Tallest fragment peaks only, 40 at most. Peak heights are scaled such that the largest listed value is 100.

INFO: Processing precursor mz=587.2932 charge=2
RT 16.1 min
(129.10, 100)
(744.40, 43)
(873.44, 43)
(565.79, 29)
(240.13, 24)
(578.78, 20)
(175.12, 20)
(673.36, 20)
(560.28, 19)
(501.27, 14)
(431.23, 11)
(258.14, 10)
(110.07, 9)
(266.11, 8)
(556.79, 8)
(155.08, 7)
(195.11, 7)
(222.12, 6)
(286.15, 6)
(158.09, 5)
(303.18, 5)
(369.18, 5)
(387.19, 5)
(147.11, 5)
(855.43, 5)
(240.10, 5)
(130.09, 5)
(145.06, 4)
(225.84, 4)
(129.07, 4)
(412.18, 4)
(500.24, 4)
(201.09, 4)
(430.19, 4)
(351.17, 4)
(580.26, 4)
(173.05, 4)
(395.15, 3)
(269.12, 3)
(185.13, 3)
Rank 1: [Carbamyl]-EKEALEQQR (0.85)
Mods: carbamylation on the N-terminus
Calculated monoisotopic mass: 1172.5786 Da
Precursor error: -5.7 ppm
Share of listed intensity explained: 55%
Backbone bonds with an ion: 8 of 8
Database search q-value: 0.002
Protein match: SWI/SNF complex subunit SMARCC1 (SMARCC1, Q92922)
Position in protein: 924-932
Precursor neutral mass: 1172.572 Da
Order taken from the database: none
Identified fragments:
y1 175.12
y2 303.18
y3 431.23
y4 560.28
y5 673.36
y6 744.40
y7 873.44
y8²⁺ 501.27
b1 173.05
b3 430.19
b8²⁺ 500.24
y1-NH3 158.09
y2-NH3 286.15
y7-H2O 855.43
b3-H2O 412.18
a1 145.06
parent-NH3²⁺ 578.78
internal AL 185.13
internal EA 201.09
internal KE-H2O 240.13
internal KE 258.14

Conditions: The sample analysed here came from Homo sapiens. Recorded for this sample: strain: Expi293F; material: purified recombinant PBAF complex bound to acetylated nucleosome; treatment: DSS cross-linking with ADP-BeF3. Proteins were cut into peptides with trypsin. Data were collected with HCD fragmentation on Q Exactive.